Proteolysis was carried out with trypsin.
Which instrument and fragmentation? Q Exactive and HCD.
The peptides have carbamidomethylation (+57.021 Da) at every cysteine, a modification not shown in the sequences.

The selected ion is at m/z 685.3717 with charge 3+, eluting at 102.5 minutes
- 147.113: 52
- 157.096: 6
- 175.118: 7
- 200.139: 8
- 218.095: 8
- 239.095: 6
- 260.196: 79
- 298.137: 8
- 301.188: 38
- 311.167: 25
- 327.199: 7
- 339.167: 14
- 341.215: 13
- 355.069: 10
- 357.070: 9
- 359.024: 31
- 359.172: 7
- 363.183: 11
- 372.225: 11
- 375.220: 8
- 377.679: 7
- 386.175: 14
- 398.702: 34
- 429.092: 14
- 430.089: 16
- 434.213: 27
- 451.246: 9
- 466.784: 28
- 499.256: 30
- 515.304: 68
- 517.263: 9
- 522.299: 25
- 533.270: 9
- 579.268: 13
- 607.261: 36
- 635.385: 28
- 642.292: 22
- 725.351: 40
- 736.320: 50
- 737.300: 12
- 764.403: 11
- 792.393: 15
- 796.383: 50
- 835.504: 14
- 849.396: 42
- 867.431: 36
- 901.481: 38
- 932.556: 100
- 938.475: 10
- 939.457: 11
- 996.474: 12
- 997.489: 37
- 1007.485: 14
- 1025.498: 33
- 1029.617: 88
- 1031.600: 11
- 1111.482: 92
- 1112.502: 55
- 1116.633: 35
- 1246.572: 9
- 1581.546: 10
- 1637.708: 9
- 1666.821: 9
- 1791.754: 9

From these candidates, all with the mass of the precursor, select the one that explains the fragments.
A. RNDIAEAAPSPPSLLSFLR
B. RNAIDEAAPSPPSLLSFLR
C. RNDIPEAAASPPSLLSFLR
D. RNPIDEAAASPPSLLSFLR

Option C.

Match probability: 99%
Assignments: y8 (932.556) | y9 (1029.617) | y9²⁺ (515.304) | b7 (796.383) | b6 (725.351) | b8 (867.431) | y10 (1116.633) | b7²⁺ (398.702) | b10 (1025.498) | b4 (499.256) | y8²⁺ (466.784) | y5 (635.385) | b8²⁺ (434.213) | y4 (522.299) | y7 (835.504) | b10-H2O (1007.485) | b3 (386.175) | b6²⁺ (363.183) | b9 (938.475) | int. PEA (298.137) | y1 (175.118)